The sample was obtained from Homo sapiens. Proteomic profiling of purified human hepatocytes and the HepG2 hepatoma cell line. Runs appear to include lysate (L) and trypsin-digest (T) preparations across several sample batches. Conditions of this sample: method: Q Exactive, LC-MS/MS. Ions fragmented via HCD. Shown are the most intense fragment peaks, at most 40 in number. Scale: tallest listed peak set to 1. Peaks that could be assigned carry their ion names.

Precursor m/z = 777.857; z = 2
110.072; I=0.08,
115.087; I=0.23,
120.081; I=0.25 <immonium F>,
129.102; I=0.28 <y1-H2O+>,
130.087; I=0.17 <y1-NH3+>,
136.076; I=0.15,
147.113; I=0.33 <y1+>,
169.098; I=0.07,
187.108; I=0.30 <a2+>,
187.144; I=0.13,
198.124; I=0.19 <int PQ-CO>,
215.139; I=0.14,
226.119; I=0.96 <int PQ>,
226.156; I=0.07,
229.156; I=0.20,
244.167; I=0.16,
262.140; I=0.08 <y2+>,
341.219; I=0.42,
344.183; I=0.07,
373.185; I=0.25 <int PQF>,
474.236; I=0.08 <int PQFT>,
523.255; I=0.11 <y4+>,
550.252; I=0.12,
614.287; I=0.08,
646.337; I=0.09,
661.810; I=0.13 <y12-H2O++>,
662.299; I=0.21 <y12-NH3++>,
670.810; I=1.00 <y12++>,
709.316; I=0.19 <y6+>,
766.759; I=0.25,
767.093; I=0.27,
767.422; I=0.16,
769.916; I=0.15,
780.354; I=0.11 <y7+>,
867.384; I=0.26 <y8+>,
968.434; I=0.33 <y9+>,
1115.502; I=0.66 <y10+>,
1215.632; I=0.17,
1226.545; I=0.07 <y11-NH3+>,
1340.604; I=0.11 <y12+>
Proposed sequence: DVPQFTSAGENFDK (prob. 0.99)
PTMs: none
Intensity explained: 67%
Taxon: Homo sapiens
Order not shown by the fragments: D1-V2, P3-Q4, G9-E10, N11-F12